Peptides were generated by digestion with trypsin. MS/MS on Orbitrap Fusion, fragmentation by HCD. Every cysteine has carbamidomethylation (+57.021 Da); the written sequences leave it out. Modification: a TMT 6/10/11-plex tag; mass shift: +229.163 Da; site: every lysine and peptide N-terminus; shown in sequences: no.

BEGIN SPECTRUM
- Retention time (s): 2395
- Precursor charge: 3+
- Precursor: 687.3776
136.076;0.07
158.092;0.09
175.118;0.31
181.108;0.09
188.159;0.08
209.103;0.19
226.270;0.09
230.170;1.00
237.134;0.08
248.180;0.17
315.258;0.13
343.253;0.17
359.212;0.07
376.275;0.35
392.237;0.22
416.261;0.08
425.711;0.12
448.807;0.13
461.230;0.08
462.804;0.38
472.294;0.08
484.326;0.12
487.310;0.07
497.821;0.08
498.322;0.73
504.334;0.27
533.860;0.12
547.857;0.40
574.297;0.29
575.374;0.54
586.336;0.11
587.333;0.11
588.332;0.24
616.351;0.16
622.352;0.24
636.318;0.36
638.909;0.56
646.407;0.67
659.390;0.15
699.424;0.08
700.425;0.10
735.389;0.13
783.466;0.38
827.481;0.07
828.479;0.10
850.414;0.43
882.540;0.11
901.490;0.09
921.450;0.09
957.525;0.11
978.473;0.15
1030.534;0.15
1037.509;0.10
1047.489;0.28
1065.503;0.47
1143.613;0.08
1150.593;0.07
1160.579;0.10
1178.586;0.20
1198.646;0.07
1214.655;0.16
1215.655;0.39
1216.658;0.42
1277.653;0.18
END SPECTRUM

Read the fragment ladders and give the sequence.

Precursor m/z 687.3776 at 3+ works out to 2059.111 Da neutral mass.

y ions: C-terminus first, starting mass water plus a proton (19.018):
y1 376.275: +357.257 = K(+229.16)
y2 504.334: +128.059 = Q
y3 575.374: +71.040 = A
y4 646.407: +71.033 = A
y5 783.466: +137.059 = H
y6 882.540: +99.074 = V
MH+ exceeds the last y ion by 1177.58, corresponding to a gap that this step does not resolve

Series: b; read from: N-terminus; start: a proton (1.007):
b? 636.318: +635.311 = a gap that this step does not resolve
b? 735.389: +99.071 = V
b? 850.414: +115.025 = D
b? 921.450: +71.036 = A
b? 978.473: +57.023 = G
b? 1065.503: +87.030 = S
b? 1178.586: +113.083 = L/I
b? 1277.653: +99.067 = V

Partial sequence: [gap 635.311]VDAGSLVHAAQK. Any L could be I.

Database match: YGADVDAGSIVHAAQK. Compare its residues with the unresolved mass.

635.311 = (tmt)-YGAD (calculated 635.312)
The peptide's calculated mass is 2059.110 Da.

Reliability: 99%
Identified fragments: 376.275: y1+ | 504.334: y2+ | 575.374: y3+ | 646.407: y4+ | 783.466: y5+ | 392.237: y5++ | 882.540: y6+ | 636.318: b4+ | 735.389: b5+ | 850.414: b6+ | 921.450: b7+ | 978.473: b8+ | 1065.503: b9+ | 1178.586: b10+ | 1277.653: b11+ | 487.310: y2-NH3+ | 1047.489: b9-H2O+ | 1160.579: b10-H2O+ | 1037.509: a9+ | 1150.593: a10+ | 181.108: internal-HA-CO | 209.103: internal-HA | 237.134: internal-VH | 136.076: immonium Y | 230.170: whole tag